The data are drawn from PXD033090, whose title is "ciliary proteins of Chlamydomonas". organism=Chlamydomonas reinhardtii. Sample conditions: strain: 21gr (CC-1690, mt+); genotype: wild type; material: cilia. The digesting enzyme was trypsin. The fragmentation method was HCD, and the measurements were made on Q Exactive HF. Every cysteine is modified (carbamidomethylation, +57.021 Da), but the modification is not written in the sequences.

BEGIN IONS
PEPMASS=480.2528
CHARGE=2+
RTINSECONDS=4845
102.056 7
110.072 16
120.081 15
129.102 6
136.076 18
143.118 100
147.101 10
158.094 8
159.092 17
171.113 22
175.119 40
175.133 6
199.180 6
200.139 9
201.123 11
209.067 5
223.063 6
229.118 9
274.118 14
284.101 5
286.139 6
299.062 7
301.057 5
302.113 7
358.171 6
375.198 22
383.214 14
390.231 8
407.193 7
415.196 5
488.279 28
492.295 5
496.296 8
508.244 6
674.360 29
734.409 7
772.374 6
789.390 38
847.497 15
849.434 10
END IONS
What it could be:
1. GIDWLAER (prob. 99%)
Mods: none
Molecular formula: C43H66N12O13
Error: +4.0 ppm
Share of listed intensity explained: 65%
Backbone bonds with an ion: 5 of 7
From protein: ADP-ribosylation factor-like protein 6 (CHLRE_16g664500v5, A8JF99)
Precursor neutral mass: 958.491 Da
Order not fixed by the main ion series: G1-I2, A6-E7
Assigned peaks: 175.119 y1+; 375.198 y3+; 488.279 y4+; 674.360 y5+; 789.390 y6+; 171.113 b2+; 286.139 b3+; 158.094 y1-NH3+; 358.171 y3-NH3+; 143.118 a2+; 201.123 ID-CO internal; 229.118 ID internal; 274.118 DW-CO internal; 302.113 DW internal; 415.196 IDW internal; 102.056 immonium E; 159.092 immonium W